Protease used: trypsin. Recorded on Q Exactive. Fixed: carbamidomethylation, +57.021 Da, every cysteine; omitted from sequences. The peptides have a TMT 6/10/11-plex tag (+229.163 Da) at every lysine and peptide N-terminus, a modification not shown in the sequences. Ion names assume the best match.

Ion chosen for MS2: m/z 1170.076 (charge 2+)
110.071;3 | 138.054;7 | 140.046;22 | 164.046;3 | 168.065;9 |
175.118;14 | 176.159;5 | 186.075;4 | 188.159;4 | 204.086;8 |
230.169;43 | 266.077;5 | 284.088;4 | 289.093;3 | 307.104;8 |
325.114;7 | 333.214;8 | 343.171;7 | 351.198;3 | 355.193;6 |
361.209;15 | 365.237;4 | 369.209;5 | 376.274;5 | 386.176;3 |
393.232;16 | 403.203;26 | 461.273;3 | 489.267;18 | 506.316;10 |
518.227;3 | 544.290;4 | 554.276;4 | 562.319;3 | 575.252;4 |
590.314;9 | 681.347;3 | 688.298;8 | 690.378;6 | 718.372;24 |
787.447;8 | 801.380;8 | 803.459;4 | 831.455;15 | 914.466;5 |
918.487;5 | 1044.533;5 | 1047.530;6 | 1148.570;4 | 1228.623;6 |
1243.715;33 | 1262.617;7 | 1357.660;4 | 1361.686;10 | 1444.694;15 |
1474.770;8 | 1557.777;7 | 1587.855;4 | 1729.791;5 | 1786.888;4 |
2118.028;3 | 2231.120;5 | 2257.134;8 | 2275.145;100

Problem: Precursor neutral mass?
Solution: Applying (m/z − 1.00728) × 2 yields 2338.137 Da.

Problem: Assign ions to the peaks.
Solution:
ion	m/z
y1 +R	175.118
y3 +NN	403.203
y4 +D	518.227
b1 +M	361.209
b2 +Q	489.267
b3 +T	590.314
b4 +Q	718.372
b5 +I	831.455
b6 +S	918.487
b7 +E	1047.530
b8 +T	1148.570
b9 +N	1262.617
b10 +V	1361.686
b11 +I	1474.770
b12 +L	1587.855
y3-NH3	386.176
y6-CH4SO	688.298
y7-CH4SO	801.380
y8-CH4SO	914.466
y11-CH4SO	1228.623
y12-CH4SO	1357.660
y13-CH4SO	1444.694
y14-CH4SO	1557.777
y16-CH4SO	1786.888
a1	333.214
a2	461.273
a3	562.319
a4	690.378
a5	803.459
whole tag	230.169

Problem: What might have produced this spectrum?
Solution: MQTQISETNVILSM[+15.9949]DNNR
Probability correct: 99%

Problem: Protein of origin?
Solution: Keratin, type II cytoskeletal 1 (KRT1, P04264, Homo sapiens), residues 326 to 343.

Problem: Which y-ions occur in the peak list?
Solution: y1, y3 and y4.